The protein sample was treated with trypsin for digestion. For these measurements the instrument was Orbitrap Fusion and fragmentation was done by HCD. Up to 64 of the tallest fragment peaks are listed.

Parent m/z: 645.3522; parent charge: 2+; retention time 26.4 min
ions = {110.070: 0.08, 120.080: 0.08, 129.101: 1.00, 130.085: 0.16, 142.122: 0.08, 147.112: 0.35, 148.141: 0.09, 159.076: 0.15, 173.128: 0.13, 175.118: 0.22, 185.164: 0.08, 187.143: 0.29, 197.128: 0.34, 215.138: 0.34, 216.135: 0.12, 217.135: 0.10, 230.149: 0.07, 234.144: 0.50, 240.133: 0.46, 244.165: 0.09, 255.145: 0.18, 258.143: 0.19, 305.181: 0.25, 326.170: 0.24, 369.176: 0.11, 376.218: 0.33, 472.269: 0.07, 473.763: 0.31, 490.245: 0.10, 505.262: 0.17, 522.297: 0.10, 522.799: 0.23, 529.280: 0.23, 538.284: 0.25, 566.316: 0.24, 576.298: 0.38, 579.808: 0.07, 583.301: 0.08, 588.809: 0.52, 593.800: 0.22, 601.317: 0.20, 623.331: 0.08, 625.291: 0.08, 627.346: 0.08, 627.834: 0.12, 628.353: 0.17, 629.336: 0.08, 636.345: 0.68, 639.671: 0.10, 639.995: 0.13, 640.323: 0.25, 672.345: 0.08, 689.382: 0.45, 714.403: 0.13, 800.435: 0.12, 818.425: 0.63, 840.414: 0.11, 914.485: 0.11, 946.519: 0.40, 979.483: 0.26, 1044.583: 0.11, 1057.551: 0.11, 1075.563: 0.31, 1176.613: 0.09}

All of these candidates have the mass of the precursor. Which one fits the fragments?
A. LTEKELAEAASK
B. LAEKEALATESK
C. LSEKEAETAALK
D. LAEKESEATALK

Candidate A. b and y ions matched: 18 for A, 4 for B, 3 for C and 3 for D.

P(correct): 99%
Peak assignments:
129.101	y1-H2O
130.085	y1-NH3
147.112	y1
159.076	int(AS)
187.143	a2
197.128	b2-H2O
215.138	b2
216.135	y2-H2O
230.149	int(EK-CO)
234.144	y2
240.133	int(EK-H2O)
258.143	int(EK)
305.181	y3
326.170	b3-H2O
376.218	y4
473.763	y9(2+)
505.262	y5
529.280	y10-H2O(2+)
538.284	y10(2+)
576.298	y6
579.808	y11-H2O(2+)
583.301	b5-H2O
588.809	y11(2+)
601.317	b5
636.345	precursor-H2O(2+)
689.382	y7
714.403	b6
818.425	y8
914.485	b8
946.519	y9
1057.551	y10-H2O
1075.563	y10
1176.613	y11